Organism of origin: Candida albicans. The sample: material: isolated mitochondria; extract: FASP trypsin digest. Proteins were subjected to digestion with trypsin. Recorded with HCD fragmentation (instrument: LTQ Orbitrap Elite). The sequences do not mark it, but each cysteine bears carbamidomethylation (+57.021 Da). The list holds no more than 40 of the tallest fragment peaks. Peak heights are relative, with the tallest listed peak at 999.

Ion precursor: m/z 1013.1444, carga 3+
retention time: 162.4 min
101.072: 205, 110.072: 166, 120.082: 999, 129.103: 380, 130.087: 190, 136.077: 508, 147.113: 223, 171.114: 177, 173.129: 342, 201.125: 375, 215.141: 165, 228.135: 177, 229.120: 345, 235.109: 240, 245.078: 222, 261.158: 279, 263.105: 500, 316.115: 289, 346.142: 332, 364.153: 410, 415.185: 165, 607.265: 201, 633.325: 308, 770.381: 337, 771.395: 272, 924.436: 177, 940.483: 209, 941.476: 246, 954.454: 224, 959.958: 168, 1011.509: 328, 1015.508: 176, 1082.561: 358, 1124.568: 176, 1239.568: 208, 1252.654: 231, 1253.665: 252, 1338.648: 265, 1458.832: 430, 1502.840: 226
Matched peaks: 147.113 -> y1 +K; 261.158 -> y2 +N; 633.325 -> y6; 770.381 -> y7 +H; 940.483 -> y9 +GI; 1011.509 -> y10 +A; 1082.561 -> y11 +A; 1252.654 -> y13 +GL; 924.436 -> y18^2+; 959.958 -> y19^2+ +A; 263.105 -> b2 +FD; 364.153 -> b3 +T; 129.103 -> y1-H2O; 130.087 -> y1-NH3; 229.120 -> y4-H2O^2+; 346.142 -> b3-H2O; 235.109 -> a2; 171.114 -> internal-AV; 173.129 -> internal-TV-CO; 201.125 -> internal-TV; 245.078 -> internal-DE; 316.115 -> internal-DEA; 415.185 -> internal-VDEA; 110.072 -> imm H; 120.082 -> imm F; 136.077 -> imm Y; 1253.665 -> y13 iso1
Ranked matches:
#1 FDTVDEAVELAN[+0.9840]DSDYGLAAGIHSADVNK [55%]
#2 FDTVDEAVELANDSDYGLAAGIHSADVNK selected as M+1 [25%]
#3 other [20%]
Either deamidation, or the instrument picked a heavier isotope.